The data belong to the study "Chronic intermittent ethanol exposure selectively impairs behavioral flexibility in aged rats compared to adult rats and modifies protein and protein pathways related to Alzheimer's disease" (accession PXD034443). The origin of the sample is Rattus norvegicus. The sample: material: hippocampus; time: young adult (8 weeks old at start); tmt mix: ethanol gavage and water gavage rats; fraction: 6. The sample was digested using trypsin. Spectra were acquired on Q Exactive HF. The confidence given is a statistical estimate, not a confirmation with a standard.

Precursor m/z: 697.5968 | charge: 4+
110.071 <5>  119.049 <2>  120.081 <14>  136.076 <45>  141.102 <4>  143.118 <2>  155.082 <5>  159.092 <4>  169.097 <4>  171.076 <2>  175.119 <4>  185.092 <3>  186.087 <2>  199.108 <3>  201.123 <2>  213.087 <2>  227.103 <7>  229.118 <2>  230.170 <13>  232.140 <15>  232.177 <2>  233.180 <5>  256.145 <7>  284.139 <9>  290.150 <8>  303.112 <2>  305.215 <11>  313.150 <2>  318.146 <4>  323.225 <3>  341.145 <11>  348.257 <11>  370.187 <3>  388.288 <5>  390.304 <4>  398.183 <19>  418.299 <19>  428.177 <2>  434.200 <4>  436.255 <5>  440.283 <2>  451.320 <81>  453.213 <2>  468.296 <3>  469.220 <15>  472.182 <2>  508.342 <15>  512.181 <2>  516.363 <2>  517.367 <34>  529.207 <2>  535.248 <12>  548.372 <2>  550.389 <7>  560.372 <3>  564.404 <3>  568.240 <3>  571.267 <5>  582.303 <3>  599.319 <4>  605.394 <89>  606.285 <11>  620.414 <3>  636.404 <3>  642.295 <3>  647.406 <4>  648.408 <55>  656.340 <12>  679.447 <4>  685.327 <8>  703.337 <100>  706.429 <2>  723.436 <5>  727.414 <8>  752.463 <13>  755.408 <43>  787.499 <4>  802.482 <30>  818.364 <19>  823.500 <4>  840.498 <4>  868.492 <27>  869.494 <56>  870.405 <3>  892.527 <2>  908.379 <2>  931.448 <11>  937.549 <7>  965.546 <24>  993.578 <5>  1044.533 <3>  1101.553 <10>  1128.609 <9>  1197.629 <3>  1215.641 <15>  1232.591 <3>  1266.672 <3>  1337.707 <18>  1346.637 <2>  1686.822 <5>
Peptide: [TMTpro]-IVMPGYYSPENMGLLDPATSDGR
Confidence in the match: near certain, 99%
Calculated monoisotopic mass: 2786.3580 Da
Precursor error: +0.0 ppm
Intensity explained: 48%
Backbone bonds with an ion: 19 of 22
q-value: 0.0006
Organism: Rattus norvegicus
Cleavage: one end was not made by the enzyme
Assignments:
y7: 703.337
b3: 648.408
imm Y: 136.076
b2: 517.367
b5: 802.482
b6: 965.546
y8: 818.364
b1: 418.299
y2: 232.140
b8: 1215.641
y5: 535.248
y6: 606.285
whole tag: 305.215
internal PEN: 341.145
y9: 931.448
y11: 1101.553
b7: 1128.609
y7-H2O: 685.327
internal PE: 227.103
a6: 937.549
internal PG: 155.082
b12: 1686.822
a1: 390.304
internal PA: 169.097
internal PA-CO: 141.102
internal PGY: 318.146
y4: 434.200
y1: 175.119
y10: 1044.533
b8-H2O: 1197.629
internal PE-CO: 199.108
internal SP: 185.092
a3: 620.414
internal PGYYS: 568.240
internal PENMGL: 642.295
y12: 1232.591
internal LD: 229.118
internal PENMG: 529.207
internal SPEN: 428.177
y13: 1346.637
internal LD-CO: 201.123
internal NMG: 303.112
internal DP: 213.087